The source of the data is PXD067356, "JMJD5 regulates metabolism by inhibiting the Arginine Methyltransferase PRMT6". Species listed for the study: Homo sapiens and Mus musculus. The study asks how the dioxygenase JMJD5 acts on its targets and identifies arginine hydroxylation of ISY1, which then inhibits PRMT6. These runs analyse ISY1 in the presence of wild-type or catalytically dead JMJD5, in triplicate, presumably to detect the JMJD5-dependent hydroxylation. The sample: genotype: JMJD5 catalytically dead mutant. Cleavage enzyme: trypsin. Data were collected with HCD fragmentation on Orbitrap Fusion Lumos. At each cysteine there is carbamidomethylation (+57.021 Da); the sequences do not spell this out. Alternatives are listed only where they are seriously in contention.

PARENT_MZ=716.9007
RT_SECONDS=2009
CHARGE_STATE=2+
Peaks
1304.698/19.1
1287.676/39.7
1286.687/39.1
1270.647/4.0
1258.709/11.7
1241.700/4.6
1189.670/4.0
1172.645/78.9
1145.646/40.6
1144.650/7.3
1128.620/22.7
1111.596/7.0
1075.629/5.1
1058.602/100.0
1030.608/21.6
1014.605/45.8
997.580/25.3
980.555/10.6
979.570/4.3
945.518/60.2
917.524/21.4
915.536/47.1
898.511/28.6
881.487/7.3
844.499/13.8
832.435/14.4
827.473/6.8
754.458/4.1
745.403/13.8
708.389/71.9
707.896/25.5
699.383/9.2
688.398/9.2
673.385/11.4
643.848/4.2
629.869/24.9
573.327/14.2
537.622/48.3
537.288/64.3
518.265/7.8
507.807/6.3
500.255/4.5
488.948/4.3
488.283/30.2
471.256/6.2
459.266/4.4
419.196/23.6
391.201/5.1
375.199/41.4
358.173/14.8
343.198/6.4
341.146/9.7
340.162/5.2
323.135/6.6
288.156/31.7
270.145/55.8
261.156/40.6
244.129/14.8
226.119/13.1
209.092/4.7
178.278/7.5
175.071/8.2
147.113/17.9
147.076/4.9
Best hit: SSLMVARSILNNK (secure)
Elemental formula: C60H109N19O19S
Error: +0.0 ppm
Order taken from the database: none
Ions assigned:
- 147.076: a2
- 147.113: y1
- 175.071: b2
- 244.129: y2-NH3
- 261.156: y2
- 270.145: b3-H2O
- 288.156: b3
- 358.173: y3-NH3
- 375.199: y3
- 391.201: a4
- 419.196: b4
- 471.256: y4-NH3
- 488.283: y4
- 500.255: b5-H2O
- 507.807: y9^2+
- 518.265: b5
- 573.327: y10^2+
- 629.869: y11^2+
- 643.848: b12^2+
- 673.385: y12^2+
- 688.398: y6
- 707.896: parent-H2O^2+
- 708.389: parent-NH3^2+
- 745.403: b7
- 827.473: y7-NH3
- 832.435: b8
- 844.499: y7
- 898.511: y8-NH3
- 915.536: y8
- 917.524: a9
- 945.518: b9
- 997.580: y9-NH3
- 1014.605: y9
- 1030.608: a10
- 1058.602: b10
- 1128.620: y10-NH3
- 1144.650: a11
- 1145.646: y10
- 1172.645: b11
- 1241.700: y11-NH3
- 1286.687: b12